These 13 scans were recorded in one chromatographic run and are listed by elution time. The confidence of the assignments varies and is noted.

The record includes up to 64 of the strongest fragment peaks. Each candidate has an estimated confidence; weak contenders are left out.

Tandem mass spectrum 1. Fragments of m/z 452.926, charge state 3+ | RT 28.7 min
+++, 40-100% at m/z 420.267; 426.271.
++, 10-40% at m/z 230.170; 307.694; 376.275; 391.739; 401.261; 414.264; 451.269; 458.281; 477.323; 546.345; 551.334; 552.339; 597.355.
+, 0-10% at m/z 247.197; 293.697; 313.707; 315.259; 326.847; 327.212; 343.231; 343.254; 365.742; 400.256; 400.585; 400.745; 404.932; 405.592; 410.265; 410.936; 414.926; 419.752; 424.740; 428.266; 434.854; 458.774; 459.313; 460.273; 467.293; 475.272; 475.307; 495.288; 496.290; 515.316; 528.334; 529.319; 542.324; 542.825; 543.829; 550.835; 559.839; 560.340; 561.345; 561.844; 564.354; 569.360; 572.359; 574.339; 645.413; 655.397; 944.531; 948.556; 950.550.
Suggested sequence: [TMT6plex]-IDRVS[Phospho]TK[TMT6plex], probability 0.98
Identified fragments: 230.170 intact tag, 307.694 b3++, 315.259 a1+, 343.254 b1+, 376.275 y1+, 391.739 b5-H3PO4++, 401.261 y5-H3PO4++, 420.267 precursor-H3PO4+++, 458.281 b2+, 458.774 y6-H3PO4++, 459.313 y2-H2O+, 477.323 y2+, 546.345 y3-H3PO4+, 597.355 b3-NH3+, 645.413 y4-H3PO4+

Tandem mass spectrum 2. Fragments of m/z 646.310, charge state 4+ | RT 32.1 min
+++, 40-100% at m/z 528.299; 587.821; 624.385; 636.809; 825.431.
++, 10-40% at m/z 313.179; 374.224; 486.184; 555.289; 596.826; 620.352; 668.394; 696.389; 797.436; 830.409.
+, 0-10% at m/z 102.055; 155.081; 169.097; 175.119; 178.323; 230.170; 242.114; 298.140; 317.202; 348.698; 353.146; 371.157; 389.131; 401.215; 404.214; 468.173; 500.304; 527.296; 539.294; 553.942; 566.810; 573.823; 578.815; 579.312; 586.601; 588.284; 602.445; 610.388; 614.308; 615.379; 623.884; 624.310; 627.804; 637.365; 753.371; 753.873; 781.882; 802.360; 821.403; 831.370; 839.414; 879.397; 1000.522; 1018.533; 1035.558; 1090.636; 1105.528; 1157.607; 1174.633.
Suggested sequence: [TMT6plex]-SGPGPAEPGSEDPPLSRS[Phospho]PGPER, probability 0.90; [TMT6plex]-SGPGPAEPGSEDPPLS[Phospho]RSPGPER, probability 0.10
Same sequence; the site is what is uncertain.
Identified fragments under the best match: 102.055 immonium E, 155.081 internal-GP, 169.097 internal-PA, 175.119 y1+, 230.170 intact tag, 242.114 internal-PGS, 298.140 internal-PAE, 317.202 b1+, 371.157 internal-EPGS, 374.224 b2+, 389.131 internal-GSED, 401.215 y3+, 486.184 internal-PGSED, 500.304 a4+, 528.299 b4+, 539.294 y10-H3PO4++, 555.289 y5+, 586.601 y16+++, 587.821 y11-H3PO4++, 588.284 y10++, 624.310 y6-H3PO4+, 627.804 y11-H2O++, 636.809 y11++, 668.394 a6+, 696.389 b6+, 753.371 y14-H3PO4++, 753.873 y14-H3PO4++ M+1, 781.882 y15-H3PO4++, 797.436 a7+, 802.360 y14++, 825.431 b7+, 830.409 y16-H3PO4++, 879.397 y16++, 1174.633 y11-H3PO4+

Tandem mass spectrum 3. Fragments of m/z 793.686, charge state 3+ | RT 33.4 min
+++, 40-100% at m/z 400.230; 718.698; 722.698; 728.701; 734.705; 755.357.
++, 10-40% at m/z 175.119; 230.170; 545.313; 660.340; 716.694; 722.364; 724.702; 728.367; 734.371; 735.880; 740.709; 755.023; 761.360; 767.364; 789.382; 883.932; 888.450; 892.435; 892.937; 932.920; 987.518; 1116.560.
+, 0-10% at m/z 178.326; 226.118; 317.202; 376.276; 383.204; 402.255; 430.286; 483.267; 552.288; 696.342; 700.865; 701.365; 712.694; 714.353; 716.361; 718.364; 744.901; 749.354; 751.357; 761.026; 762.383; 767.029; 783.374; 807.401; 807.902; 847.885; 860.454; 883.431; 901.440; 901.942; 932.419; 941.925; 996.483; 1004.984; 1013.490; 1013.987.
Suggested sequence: [TMT6plex]-SIDDEVVEQRS[Phospho]GSST[Phospho]PQR, probability 0.80; [TMT6plex]-SIDDEVVEQRSGS[Phospho]ST[Phospho]PQR, probability 0.10
Same sequence; the site is what is uncertain.
Identified fragments under the best match: 175.119 y1+, 230.170 intact tag, 317.202 b1+, 383.204 y3-NH3+, 400.230 y3+, 430.286 b2+, 483.267 y4-H3PO4+, 545.313 b3+, 660.340 b4+, 700.865 b10++, 701.365 b10++ M+1, 714.353 y7-H3PO4+, 761.026 precursor-H3PO4+++, 789.382 b5+, 807.401 b13-H3PO4++, 807.902 b13-H3PO4++ M+1, 860.454 a6+, 888.450 b6+, 987.518 b7+, 1116.560 b8+

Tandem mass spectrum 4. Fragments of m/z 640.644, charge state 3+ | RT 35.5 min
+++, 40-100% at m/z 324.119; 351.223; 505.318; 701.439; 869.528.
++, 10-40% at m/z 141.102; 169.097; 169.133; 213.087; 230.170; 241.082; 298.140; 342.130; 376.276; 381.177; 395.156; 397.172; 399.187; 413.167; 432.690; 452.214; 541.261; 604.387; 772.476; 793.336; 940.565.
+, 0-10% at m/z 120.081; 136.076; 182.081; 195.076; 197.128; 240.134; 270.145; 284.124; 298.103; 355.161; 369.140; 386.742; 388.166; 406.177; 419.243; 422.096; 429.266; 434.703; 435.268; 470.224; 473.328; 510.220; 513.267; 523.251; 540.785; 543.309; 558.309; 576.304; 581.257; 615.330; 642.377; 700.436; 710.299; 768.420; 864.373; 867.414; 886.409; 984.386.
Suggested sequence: [Acetyl]-S[Phospho]ETAPAETAAPAPVEK[TMT6plex], probability 0.90; [Acetyl]-SET[Phospho]APAETAAPAPVEK[TMT6plex], probability 0.10
Same sequence; the site is what is uncertain.
Identified fragments under the best match: 141.102 internal-AP-CO, 169.097 internal-AP, 169.133 internal-PV-CO, 197.128 internal-PV, 230.170 intact tag, 240.134 internal-APA, 241.082 b2-H3PO4+, 270.145 internal-TAP, 298.140 internal-PAE, 342.130 b3-H3PO4+, 351.223 y4++, 376.276 y1+, 386.742 y5++, 399.187 internal-ETAP, 413.167 b4-H3PO4+, 422.096 b3-H2O+, 435.268 y6++, 470.224 internal-PAETA, 505.318 y2+, 510.220 b5-H3PO4+, 541.261 internal-PAETAA, 581.257 b6-H3PO4+, 604.387 y3+, 701.439 y4+, 710.299 b7-H3PO4+, 772.476 y5+, 869.528 y6+, 940.565 y7+

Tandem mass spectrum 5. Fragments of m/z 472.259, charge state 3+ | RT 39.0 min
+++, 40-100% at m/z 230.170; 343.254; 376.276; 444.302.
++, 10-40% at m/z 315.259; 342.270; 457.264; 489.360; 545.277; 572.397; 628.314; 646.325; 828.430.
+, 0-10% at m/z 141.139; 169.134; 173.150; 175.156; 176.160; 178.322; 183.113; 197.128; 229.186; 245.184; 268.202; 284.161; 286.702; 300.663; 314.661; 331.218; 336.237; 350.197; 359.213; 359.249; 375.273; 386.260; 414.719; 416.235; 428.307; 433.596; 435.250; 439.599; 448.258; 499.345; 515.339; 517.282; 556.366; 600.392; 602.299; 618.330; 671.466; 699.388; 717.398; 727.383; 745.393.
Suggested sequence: [TMT6plex]-EGETVT[Phospho]LK[TMT6plex], probability 0.99
Identified fragments: 230.170 intact tag, 245.184 y2++, 286.702 y3-H3PO4++, 331.218 a1+, 336.237 y4-H3PO4++, 359.213 b1+, 359.249 y1-NH3+, 376.276 y1+, 416.235 b2+, 439.599 precursor-H3PO4+++, 489.360 y2+, 517.282 a3+, 545.277 b3+, 572.397 y3-H3PO4+, 618.330 a4+, 628.314 b4-H2O+, 646.325 b4+, 671.466 y4-H3PO4+, 717.398 a5+, 727.383 b5-H2O+, 745.393 b5+, 828.430 b6-H3PO4+

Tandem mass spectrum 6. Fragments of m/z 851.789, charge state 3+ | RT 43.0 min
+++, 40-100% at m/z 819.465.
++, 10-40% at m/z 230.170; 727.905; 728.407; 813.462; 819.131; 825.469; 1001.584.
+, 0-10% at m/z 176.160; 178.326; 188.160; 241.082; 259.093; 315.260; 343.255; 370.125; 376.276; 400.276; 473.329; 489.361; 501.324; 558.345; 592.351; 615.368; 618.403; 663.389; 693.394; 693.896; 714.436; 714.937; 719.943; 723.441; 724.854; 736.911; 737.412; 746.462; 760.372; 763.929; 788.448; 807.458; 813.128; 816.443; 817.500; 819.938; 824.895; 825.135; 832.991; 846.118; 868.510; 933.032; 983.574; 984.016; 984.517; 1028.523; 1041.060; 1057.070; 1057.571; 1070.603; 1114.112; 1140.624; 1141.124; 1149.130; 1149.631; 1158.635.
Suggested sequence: [TMT6plex]-LGTGGGGSPDK[TMT6plex]S[Phospho]PSAQELK[TMT6plex], probability 0.98
Identified fragments: 230.170 intact tag, 315.260 a1+, 343.255 b1+, 376.276 y1+, 400.276 b2+, 473.329 a3+, 489.361 y2+, 501.324 b3+, 558.345 b4+, 615.368 b5+, 618.403 y3+, 693.394 b11++, 693.896 b11++ M+1, 714.436 y9-H3PO4++, 714.937 y9-H3PO4++ M+1, 727.905 b12-H3PO4++, 728.407 b12-H3PO4++ M+1, 746.462 y4+, 788.448 a8+, 816.443 b8+, 817.500 y5+, 819.131 precursor-H3PO4+++, 846.118 precursor-NH3+++, 983.574 y7-H2O+, 984.016 b17-H3PO4++, 1001.584 y7+, 1028.523 b10+, 1057.070 y18-H3PO4++, 1057.571 y18-H3PO4++ M+1, 1070.603 y8-H3PO4+

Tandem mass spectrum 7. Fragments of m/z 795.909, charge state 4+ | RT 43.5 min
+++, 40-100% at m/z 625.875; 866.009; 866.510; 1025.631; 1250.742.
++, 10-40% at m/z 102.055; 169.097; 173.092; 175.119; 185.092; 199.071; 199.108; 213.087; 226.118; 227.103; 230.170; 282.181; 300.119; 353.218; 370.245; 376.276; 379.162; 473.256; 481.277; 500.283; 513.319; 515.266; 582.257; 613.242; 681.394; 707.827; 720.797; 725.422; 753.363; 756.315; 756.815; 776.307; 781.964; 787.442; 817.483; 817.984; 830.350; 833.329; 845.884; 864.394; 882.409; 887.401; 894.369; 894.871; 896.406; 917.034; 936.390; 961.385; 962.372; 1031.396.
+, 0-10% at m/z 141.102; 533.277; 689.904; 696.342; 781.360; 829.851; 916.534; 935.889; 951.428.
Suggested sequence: [TMT6plex]-TSDY[Phospho]GQSETATPALAQPQPAK[TMT6plex]PVER, probability 0.90
Identified fragments: 102.055 immonium E, 175.119 y1+, 230.170 intact tag, 282.181 internal-PAL, 353.218 internal-PALA, 481.277 internal-PALAQ, 500.283 y4+, 513.319 y7++, 515.266 b3-H2O+, 533.277 b3+, 625.875 y9++, 681.394 y10-NH3++, 689.904 y10++, 725.422 y11++, 776.307 b4+, 781.964 y12++, 817.483 y13++, 817.984 y13++ M+1, 833.329 b5+, 866.009 y14++, 866.510 y14++ M+1, 916.534 y15++, 917.034 y15++ M+1, 961.385 b6+, 1025.631 y7+, 1031.396 b7-NH3+, 1250.742 y9+

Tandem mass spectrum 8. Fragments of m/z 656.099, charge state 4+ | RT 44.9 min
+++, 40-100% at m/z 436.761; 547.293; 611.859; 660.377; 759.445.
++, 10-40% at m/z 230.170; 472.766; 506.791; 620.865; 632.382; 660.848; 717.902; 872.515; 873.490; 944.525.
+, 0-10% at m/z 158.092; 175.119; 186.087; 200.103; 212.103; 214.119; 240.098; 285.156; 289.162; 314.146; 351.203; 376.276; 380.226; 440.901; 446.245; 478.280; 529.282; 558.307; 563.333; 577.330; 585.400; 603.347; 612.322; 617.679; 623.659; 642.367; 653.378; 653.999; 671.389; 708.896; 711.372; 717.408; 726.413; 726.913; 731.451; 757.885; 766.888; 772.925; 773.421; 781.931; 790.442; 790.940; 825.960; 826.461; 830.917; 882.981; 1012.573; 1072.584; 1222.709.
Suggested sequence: [TMT6plex]-SETLVNAQQTPLGT[Phospho]PK[TMT6plex]ENR, probability 0.99
Identified fragments: 158.092 y1-NH3+, 175.119 y1+, 186.087 internal-NA, 200.103 internal-AQ, 214.119 internal-VN, 230.170 intact tag, 285.156 internal-VNA, 289.162 y2+, 314.146 internal-NAQ, 436.761 y5++, 440.901 y9+++, 446.245 b2+, 478.280 y6-H3PO4++, 506.791 y7-H3PO4++, 529.282 b3-H2O+, 547.293 b3+, 563.333 y8-H3PO4++, 611.859 y9-H3PO4++, 612.322 y8++, 632.382 a4+, 642.367 b4-H2O+, 660.377 b4+, 660.848 y9++, 711.372 y10++, 726.413 y11-H3PO4++, 726.913 y11-H3PO4++ M+1, 731.451 a5+, 759.445 b5+, 766.888 y11-NH3++, 790.442 y12-H3PO4++, 790.940 y12-H3PO4++ M+1, 825.960 y13-H3PO4++, 826.461 y13-H3PO4++ M+1, 830.917 y12-NH3++, 872.515 y5+, 873.490 b6+, 882.981 y14-H3PO4++, 944.525 b7+, 1012.573 y7-H3PO4+, 1072.584 b8+, 1222.709 y9-H3PO4+

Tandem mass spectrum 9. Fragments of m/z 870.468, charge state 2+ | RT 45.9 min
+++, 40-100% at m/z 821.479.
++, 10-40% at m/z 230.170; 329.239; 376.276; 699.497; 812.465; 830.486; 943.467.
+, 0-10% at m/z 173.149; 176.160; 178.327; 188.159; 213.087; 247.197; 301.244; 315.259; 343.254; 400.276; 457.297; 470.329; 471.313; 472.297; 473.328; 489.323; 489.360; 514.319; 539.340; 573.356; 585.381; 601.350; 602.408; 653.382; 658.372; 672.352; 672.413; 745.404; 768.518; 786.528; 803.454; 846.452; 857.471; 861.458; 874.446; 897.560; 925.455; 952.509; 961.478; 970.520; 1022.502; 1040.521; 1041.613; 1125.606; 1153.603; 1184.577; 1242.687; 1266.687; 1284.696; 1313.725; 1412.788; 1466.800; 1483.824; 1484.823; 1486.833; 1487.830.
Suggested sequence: [TMT6plex]-VAGGSGSES[Phospho]PLLK[TMT6plex], probability 0.99
Identified fragments: 230.170 intact tag, 301.244 a1+, 329.239 b1+, 376.276 y1+, 400.276 b2+, 457.297 b3+, 489.360 y2+, 514.319 b4+, 573.356 a5+, 601.350 b5+, 658.372 b6+, 699.497 y4+, 745.404 b7+, 768.518 y5-H3PO4+, 821.479 precursor-H3PO4++, 846.452 a8+, 861.458 precursor-H2O++, 874.446 b8+, 897.560 y6-H3PO4+, 943.467 b9-H3PO4+, 1040.521 b10-H3PO4+, 1041.613 y8-H3PO4+, 1153.603 b11-H3PO4+, 1242.687 y11-H3PO4+, 1266.687 b12-H3PO4+, 1313.725 y12-H3PO4+

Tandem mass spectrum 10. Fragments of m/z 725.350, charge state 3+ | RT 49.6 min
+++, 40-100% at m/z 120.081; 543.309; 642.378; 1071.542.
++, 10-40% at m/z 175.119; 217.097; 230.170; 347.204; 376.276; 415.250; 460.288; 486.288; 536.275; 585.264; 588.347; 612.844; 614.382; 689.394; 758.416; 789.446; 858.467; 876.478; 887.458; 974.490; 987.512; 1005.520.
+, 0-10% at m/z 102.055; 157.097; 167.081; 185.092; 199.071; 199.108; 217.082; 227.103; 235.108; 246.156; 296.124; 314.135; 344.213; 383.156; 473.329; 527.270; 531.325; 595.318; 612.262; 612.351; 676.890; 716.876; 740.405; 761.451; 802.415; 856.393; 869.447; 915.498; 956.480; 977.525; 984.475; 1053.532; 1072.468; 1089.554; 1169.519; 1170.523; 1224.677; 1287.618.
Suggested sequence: [TMT6plex]-NAAGVFSEPSES[Phospho]TGAITAR, probability 0.98
Identified fragments: 102.055 immonium E, 120.081 immonium F, 157.097 internal-GV, 167.081 internal-PS-H2O, 175.119 y1+, 185.092 internal-PS, 199.071 internal-SE-H2O, 199.108 internal-EP-CO, 217.082 internal-SE, 217.097 internal-FS-H2O, 227.103 internal-EP, 230.170 intact tag, 235.108 internal-FS, 246.156 y2+, 296.124 internal-SEP-H2O, 314.135 internal-SEP, 344.213 b1+, 347.204 y3+, 415.250 b2+, 460.288 y4+, 486.288 b3+, 531.325 y5+, 536.275 y11-H3PO4++, 543.309 b4+, 585.264 y11++, 588.347 y6+, 614.382 a5+, 642.378 b5+, 689.394 y7+, 758.416 y8-H3PO4+, 761.451 a6+, 789.446 b6+, 856.393 y8+, 858.467 b7-H2O+, 876.478 b7+, 887.458 y9-H3PO4+, 974.490 y10-H3PO4+, 977.525 a8+, 987.512 b8-H2O+, 1005.520 b8+, 1071.542 y11-H3PO4+, 1072.468 y10+, 1169.519 y11+, 1170.523 y11+ M+1, 1287.618 y13-H3PO4+

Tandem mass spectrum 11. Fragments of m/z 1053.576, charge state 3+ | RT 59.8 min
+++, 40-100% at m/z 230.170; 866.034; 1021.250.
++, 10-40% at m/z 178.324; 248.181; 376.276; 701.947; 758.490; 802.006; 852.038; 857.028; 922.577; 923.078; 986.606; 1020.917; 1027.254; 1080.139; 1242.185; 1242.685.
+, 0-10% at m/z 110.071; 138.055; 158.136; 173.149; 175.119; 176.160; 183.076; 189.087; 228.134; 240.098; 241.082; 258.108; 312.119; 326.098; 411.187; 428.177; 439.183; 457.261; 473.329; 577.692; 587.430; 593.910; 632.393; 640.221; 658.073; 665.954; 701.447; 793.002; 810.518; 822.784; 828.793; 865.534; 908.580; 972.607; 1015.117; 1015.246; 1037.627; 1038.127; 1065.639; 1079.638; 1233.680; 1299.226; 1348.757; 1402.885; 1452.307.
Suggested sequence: [TMT6plex]-S[Phospho]ASQSSLDK[TMT6plex]LDQELK[TMT6plex]EQQK[TMT6plex], probability 0.25; [TMT6plex]-SAS[Phospho]QSSLDK[TMT6plex]LDQELK[TMT6plex]EQQK[TMT6plex], probability 0.20; [TMT6plex]-SASQS[Phospho]SLDK[TMT6plex]LDQELK[TMT6plex]EQQK[TMT6plex], probability 0.10
Same sequence; the site is what is uncertain.
Identified fragments under the best match: 230.170 intact tag, 376.276 y1+, 457.261 b3-H3PO4+, 632.393 y3+, 1020.917 precursor-H3PO4+++, 1037.627 y11++, 1038.127 y11++ M+1

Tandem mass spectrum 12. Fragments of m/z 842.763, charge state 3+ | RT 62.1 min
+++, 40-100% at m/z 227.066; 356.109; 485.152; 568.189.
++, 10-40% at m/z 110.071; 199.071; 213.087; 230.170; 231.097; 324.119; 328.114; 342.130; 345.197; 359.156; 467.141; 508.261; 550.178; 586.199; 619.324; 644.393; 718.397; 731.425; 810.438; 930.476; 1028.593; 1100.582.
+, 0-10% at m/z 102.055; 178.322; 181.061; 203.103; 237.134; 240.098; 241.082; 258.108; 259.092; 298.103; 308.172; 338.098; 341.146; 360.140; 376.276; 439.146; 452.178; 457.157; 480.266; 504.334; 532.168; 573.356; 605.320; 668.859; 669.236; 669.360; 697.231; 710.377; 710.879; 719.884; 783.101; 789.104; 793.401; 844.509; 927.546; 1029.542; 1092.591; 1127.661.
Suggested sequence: [TMT6plex]-DYPLPDVAHVTM[Oxidation]LSAS[Phospho]QK[TMT6plex], probability 0.95
Identified fragments: 110.071 immonium H, 230.170 intact tag, 308.172 internal-VAH, 345.197 b1+, 376.276 y1+, 480.266 a2+, 504.334 y2+, 508.261 b2+, 573.356 y3-H3PO4+, 619.324 b9++, 644.393 y4-H3PO4+, 668.859 b10++, 669.360 b10++ M+1, 710.377 b11-H2O++, 710.879 b11-H2O++ M+1, 718.397 b4+, 731.425 y5-H3PO4+, 844.509 y6-H3PO4+, 930.476 b6+, 1029.542 b7+, 1092.591 y8-H3PO4+, 1100.582 b8+

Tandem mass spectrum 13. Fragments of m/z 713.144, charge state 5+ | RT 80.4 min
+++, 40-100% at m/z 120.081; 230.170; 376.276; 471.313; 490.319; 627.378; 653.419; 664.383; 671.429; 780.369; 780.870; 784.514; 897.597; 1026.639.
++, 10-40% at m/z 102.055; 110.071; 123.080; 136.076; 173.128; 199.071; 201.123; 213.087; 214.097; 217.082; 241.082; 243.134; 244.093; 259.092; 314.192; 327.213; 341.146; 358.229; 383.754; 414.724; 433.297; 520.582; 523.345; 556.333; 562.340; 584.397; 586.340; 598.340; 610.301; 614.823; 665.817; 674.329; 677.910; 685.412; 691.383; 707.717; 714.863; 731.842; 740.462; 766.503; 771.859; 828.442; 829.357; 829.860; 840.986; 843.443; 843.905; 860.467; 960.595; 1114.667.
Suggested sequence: [TMT6plex]-QIISILESM[Oxidation]SNDTNLPDQC[Methylthio]NS[Phospho]FLHNK[TMT6plex], probability 0.99
Identified fragments: 102.055 immonium E, 110.071 immonium H, 120.081 immonium F, 173.128 internal-IS-CO, 199.071 internal-ES-H2O, 201.123 internal-IS, 213.087 internal-PD, 217.082 internal-ES, 230.170 intact tag, 243.134 internal-LE, 244.093 internal-DQ, 314.192 y3++, 341.146 internal-PDQ, 358.229 b1+, 376.276 y1+, 471.313 b2+, 490.319 y2+, 584.397 b3+, 610.301 y8-H3PO4++, 627.378 y3+, 653.419 b4-H2O+, 671.429 b4+, 674.329 y9-H3PO4++, 731.842 y10-H3PO4++, 740.462 y4+, 766.503 b5-H2O+, 780.369 y11-H3PO4++, 780.870 y11-H3PO4++ M+1, 784.514 b5+, 829.357 y11++, 829.860 y11++ M+1, 897.597 b6+, 1026.639 b7+

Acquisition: The sample originates from Mus musculus. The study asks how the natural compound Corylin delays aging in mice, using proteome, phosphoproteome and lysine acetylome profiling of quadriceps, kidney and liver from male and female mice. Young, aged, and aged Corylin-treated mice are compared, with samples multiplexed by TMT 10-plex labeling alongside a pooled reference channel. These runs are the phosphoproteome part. The sample: strain: C57BL/6J; material: quadriceps muscle; extract: TiO2 phosphopeptide enrichment (acetyl-lysine flow-through); sex: male; mixed groups: young, aged, aged + Corylin, pooled reference. Digested with trypsin. Run on Orbitrap Fusion Lumos.